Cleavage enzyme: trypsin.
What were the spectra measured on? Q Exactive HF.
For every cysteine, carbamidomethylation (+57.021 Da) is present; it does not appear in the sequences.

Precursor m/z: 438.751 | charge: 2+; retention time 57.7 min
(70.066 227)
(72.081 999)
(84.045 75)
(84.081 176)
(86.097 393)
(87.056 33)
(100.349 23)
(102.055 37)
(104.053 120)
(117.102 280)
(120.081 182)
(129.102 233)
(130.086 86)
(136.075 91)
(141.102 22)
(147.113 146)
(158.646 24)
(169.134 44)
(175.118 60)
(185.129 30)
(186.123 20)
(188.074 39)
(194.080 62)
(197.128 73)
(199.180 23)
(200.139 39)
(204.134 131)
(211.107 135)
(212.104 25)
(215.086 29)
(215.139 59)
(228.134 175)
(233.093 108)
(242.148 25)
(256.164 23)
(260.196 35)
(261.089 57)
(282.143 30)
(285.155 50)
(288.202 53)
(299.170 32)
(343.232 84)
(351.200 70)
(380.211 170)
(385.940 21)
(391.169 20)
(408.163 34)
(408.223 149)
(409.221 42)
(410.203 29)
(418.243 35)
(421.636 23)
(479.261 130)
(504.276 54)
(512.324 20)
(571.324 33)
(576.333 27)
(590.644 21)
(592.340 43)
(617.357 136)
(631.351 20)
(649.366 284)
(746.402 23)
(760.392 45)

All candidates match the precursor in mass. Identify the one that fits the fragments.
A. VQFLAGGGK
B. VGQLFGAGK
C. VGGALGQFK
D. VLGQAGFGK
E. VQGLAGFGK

Option: E; peptide: VQGLAGFGK. b and y ions with a match: 4 for A, 5 for B, 4 for C, 5 for D and 9 for E.

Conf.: very strong
Ion assignments: 147.113 is y1, 204.134 is y2, 351.200 is y3, 408.223 is y4, 479.261 is y5, 592.340 is y6, 649.366 is y7, 228.134 is b2, 285.155 is b3, 129.102 is y1-18, 130.086 is y1-17, 186.123 is y2-18, 760.392 is y8-17, 211.107 is b2-17, 200.139 is a2, 185.129 is internal LA, 242.148 is internal GLA, 299.170 is internal QGL, 72.081 is V immonium, 84.045 is Q-17 immonium, 84.081 is K-17 immonium, 86.097 is L/I immonium, 120.081 is F immonium